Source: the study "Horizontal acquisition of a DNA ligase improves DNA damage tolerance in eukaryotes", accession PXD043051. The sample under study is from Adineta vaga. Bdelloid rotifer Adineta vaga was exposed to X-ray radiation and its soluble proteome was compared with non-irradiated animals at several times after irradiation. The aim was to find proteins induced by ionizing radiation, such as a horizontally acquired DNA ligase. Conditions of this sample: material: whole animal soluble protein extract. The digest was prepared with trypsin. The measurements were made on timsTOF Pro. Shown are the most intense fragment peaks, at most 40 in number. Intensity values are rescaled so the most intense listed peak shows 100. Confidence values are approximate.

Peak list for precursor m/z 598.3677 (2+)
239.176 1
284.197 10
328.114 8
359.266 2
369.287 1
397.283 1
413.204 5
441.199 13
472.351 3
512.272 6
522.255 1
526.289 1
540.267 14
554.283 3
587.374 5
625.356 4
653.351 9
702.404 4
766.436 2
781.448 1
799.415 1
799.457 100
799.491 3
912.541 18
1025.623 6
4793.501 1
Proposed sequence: GLLLPDDLVLK (prob. 99%)
Calculated mass: 1194.7224 Da
Precursor error: -1.3 ppm
Share of listed intensity explained: 87%
Cleavages seen: 7 of 10
Precursor neutral mass: 1194.721 Da
Explained peaks:
359.266	y3
472.351	y4
587.374	y5
702.404	y6
799.457	y7
912.541	y8
1025.623	y9
284.197	b3
397.283	b4
781.448	y7-H2O
369.287	a4
328.114	PDD internal
441.199	LPDD internal
540.267	PDDLV internal
653.351	PDDLVL internal